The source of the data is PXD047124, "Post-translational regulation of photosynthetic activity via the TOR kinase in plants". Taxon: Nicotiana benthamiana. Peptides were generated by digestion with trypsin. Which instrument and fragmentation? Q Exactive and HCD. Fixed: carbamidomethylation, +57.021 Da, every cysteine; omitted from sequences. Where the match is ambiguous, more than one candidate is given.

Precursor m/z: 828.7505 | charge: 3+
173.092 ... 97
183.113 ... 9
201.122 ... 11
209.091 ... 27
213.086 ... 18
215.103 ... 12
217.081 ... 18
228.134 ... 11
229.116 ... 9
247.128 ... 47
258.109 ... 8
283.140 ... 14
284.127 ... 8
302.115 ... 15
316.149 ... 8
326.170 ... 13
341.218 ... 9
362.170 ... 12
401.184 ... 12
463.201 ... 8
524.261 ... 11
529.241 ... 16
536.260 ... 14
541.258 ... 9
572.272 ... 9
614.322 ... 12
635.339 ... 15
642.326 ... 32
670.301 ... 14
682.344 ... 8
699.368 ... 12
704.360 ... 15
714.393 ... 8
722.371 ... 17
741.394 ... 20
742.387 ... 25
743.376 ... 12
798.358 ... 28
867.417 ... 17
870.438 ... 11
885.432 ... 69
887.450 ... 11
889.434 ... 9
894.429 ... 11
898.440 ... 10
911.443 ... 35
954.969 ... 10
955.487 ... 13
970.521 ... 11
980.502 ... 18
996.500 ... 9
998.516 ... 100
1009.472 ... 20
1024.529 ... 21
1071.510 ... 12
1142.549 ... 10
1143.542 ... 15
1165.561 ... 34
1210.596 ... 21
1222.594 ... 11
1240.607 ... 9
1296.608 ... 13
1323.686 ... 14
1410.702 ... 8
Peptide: KYETLSYLPDLSQEQLLSEVE, firm
Modifications: none | Formula: C111H174N24O40 | Calculated mass: 2483.2319 Da | Error: -0.9 ppm | Explained intensity: 39% | Bond coverage: 11 of 20 | Neutral mass: 2483.230 Da | Peptide ends: one end was not made by the enzyme | Stretches of unproven order: K1-L5, P9-D10, Q13-Q15, S18-E19, V20-E21
Peaks accounted for:
173.092 ... 97 "?"
183.113 ... 9 "?"
201.122 ... 11 "?"
209.091 ... 27 "?"
213.086 ... 18 "?"
215.103 ... 12 "?"
217.081 ... 18 "?"
228.134 ... 11 "?"
229.116 ... 9 "y2-H2O"
247.128 ... 47 "y2"
258.109 ... 8 "?"
283.140 ... 14 "?"
284.127 ... 8 "?"
302.115 ... 15 "?"
316.149 ... 8 "DLS internal"
326.170 ... 13 "LPD internal"
341.218 ... 9 "?"
362.170 ... 12 "?"
401.184 ... 12 "?"
463.201 ... 8 "y4"
524.261 ... 11 "?"
529.241 ... 16 "?"
536.260 ... 14 "?"
541.258 ... 9 "PDLSQ internal"
572.272 ... 9 "?"
614.322 ... 12 "?"
635.339 ... 15 "b5"
642.326 ... 32 "?"
670.301 ... 14 "PDLSQE internal"
682.344 ... 8 "?"
699.368 ... 12 "?"
704.360 ... 15 "b6-H2O"
714.393 ... 8 "?"
722.371 ... 17 "b6"
741.394 ... 20 "?"
742.387 ... 25 "?"
743.376 ... 12 "?"
798.358 ... 28 "?"
867.417 ... 17 "b7-H2O"
870.438 ... 11 "?"
885.432 ... 69 "b7"
887.450 ... 11 "?"
889.434 ... 9 "b15-H2O^2"
894.429 ... 11 "?"
898.440 ... 10 "b15^2"
911.443 ... 35 "?"
954.969 ... 10 "b16^2"
955.487 ... 13 "?"
970.521 ... 11 "a8"
980.502 ... 18 "b8-H2O"
996.500 ... 9 "?"
998.516 ... 100 "b8"
1009.472 ... 20 "?"
1024.529 ... 21 "?"
1071.510 ... 12 "?"
1142.549 ... 10 "?"
1143.542 ... 15 "y10-H2O"
1165.561 ... 34 "?"
1210.596 ... 21 "b10"
1222.594 ... 11 "?"
1240.607 ... 9 "?"
1296.608 ... 13 "?"
1323.686 ... 14 "b11"
1410.702 ... 8 "b12"